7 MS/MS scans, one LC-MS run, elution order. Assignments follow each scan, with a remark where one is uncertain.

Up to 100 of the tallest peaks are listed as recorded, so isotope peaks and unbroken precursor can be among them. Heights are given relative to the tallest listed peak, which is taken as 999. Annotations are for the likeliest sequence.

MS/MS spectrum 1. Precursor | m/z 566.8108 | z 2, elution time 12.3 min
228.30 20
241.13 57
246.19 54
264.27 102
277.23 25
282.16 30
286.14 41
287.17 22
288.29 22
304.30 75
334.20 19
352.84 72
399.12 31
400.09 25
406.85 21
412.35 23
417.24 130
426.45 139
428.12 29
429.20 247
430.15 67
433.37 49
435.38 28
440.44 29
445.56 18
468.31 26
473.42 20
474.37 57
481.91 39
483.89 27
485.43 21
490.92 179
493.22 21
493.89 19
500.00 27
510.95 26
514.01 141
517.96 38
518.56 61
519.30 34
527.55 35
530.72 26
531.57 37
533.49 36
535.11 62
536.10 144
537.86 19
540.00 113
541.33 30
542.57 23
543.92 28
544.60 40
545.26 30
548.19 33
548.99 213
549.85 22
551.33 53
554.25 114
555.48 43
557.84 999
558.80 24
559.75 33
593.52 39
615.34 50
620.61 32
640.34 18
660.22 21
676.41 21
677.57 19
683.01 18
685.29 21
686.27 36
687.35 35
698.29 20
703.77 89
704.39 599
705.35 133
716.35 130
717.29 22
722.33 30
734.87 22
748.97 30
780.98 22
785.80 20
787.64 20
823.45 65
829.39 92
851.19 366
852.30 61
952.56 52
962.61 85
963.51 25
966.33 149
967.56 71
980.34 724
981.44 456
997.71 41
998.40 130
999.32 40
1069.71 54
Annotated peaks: no assignments
Candidate: unassigned

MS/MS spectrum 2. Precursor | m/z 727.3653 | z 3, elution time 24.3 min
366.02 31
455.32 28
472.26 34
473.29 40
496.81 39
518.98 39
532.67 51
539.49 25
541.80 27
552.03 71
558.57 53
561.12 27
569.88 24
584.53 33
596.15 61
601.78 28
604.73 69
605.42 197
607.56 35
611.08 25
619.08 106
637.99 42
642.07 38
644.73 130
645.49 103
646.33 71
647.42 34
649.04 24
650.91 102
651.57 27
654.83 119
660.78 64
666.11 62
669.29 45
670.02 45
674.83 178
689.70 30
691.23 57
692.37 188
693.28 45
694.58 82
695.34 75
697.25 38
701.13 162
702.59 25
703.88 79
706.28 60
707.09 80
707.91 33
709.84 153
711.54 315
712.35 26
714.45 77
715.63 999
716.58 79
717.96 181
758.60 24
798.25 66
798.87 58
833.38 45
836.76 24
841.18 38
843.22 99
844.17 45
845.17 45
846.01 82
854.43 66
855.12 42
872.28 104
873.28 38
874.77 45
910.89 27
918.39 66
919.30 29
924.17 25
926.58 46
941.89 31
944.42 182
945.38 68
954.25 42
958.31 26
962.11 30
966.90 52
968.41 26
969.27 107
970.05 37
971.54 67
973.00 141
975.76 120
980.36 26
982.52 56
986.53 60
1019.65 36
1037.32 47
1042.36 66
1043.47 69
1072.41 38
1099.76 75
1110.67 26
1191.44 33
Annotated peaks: no assignments
Candidate: none found

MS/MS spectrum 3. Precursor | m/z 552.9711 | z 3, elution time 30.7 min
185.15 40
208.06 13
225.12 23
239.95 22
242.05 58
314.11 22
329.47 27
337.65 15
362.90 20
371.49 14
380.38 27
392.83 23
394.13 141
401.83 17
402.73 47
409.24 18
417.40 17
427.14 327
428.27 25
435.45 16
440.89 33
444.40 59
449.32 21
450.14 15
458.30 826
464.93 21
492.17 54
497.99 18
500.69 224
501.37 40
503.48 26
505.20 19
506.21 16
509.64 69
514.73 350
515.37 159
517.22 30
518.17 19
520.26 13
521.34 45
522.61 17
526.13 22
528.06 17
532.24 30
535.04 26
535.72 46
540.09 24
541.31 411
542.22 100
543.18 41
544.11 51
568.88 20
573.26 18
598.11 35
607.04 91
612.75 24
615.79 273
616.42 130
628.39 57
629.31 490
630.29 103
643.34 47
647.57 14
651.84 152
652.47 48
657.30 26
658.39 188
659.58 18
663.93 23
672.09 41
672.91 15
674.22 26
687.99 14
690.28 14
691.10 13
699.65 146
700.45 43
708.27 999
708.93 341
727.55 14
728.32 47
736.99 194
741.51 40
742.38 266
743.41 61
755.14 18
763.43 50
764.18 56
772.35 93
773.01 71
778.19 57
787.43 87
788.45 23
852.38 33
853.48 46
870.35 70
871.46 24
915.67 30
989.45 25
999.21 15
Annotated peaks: y5 658.39, y6 +E 787.43, y6^2 394.13, y10^2 615.79, y12^2 +QN 736.99, b2 +AL 185.15, b4 +QN 427.14, b8 870.35, b9^2 +E 500.69, b13^2 742.38, y10-18^2 or b11^2 607.04, b4 13C 428.27, y5 13C 659.58, y6 13C 788.45, b8 13C 871.46
Candidate: ALQNQVSEETIK[Acetyl]VR
How sure: likely
Could also be: none in contention

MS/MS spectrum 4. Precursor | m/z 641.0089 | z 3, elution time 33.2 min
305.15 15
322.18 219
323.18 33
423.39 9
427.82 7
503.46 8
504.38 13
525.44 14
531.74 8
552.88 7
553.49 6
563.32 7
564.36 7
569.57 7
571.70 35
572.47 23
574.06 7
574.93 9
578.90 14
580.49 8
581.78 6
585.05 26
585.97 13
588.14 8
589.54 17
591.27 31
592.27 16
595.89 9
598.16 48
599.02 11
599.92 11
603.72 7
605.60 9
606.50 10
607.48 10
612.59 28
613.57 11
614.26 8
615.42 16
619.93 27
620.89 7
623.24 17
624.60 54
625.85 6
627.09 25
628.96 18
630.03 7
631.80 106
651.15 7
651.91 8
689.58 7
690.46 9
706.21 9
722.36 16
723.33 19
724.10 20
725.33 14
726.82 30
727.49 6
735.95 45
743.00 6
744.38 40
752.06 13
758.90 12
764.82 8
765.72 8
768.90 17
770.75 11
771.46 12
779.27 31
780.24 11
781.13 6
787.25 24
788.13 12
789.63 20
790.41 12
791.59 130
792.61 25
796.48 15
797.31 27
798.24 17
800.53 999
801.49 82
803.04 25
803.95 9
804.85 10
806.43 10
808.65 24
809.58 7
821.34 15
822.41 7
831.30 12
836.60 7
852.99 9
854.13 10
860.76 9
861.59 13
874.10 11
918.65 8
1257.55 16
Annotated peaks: y2 +FR 322.18, y6 744.38, y10^2 571.70, y16^3 598.16, b7 779.27, b15^2 800.53, b15-18^2 791.59, b7 13C 780.24
Candidate: EGRPLPEGGRQPPIDFR
How sure: likely
Could also be: none in contention

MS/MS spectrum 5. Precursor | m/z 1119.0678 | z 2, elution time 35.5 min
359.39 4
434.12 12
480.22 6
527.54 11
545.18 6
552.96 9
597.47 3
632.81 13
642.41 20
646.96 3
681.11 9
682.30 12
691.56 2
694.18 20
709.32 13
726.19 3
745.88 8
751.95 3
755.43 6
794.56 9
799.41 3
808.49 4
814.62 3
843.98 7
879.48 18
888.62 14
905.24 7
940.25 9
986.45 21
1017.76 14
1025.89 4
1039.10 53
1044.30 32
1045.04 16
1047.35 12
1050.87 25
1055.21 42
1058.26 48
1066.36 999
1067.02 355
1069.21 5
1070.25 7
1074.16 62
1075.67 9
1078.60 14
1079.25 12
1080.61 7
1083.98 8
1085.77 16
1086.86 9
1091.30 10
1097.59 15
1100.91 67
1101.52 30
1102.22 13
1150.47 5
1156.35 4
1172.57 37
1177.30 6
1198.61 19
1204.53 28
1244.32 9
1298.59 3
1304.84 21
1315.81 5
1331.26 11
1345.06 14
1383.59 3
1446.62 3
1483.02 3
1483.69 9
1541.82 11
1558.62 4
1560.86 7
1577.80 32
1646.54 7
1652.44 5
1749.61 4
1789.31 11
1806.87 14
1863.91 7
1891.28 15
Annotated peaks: no assignments
Candidate: no peptide assigned

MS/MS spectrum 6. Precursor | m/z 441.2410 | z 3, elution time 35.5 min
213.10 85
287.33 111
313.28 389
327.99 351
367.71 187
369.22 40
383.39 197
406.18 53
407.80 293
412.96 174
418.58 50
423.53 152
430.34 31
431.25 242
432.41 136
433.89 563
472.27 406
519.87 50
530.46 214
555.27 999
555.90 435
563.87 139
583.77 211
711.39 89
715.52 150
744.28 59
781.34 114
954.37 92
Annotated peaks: no assignments
Candidate: none found

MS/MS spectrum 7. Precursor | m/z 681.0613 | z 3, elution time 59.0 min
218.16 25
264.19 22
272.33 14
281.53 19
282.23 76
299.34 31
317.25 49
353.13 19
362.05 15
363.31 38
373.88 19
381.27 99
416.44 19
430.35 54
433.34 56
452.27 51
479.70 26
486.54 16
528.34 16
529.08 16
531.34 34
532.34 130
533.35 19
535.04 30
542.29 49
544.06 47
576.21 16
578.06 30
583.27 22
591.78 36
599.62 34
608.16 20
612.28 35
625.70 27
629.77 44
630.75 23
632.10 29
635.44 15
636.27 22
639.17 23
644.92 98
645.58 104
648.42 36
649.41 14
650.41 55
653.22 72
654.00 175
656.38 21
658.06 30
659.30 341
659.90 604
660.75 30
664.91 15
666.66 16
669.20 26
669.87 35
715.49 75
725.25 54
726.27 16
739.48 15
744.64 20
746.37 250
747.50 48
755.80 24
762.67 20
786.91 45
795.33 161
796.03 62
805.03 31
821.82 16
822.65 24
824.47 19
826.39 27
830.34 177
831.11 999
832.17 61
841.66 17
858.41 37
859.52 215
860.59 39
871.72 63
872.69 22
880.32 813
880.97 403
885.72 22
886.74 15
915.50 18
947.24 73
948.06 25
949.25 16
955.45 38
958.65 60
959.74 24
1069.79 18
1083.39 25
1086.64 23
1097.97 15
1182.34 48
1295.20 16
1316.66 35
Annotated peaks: y4 532.34, y5 +L 645.58, y6 +T 746.37, y7 +I 859.52, y9^2 +SH 542.29, y11^2 +TD 650.41, b9 958.65, b12^2 +SHI 648.42, y4 13C 533.35, y6 13C 747.50, y7 13C 860.59, b9 13C 959.74
Candidate: KSLVSKVTDSHITLK[Acetyl]SQK
How sure: likely
Could also be: none in contention

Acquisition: Sample species: Homo sapiens. Sample conditions: material: cultured cells; health: colorectal cancer; mixed cell lines: SW480 (non-metastatic) and SW620 (metastatic). Proteolysis was carried out with trypsin. Instrument | LTQ Orbitrap Velos. Fragment m/z values are accurate only to about 0.5.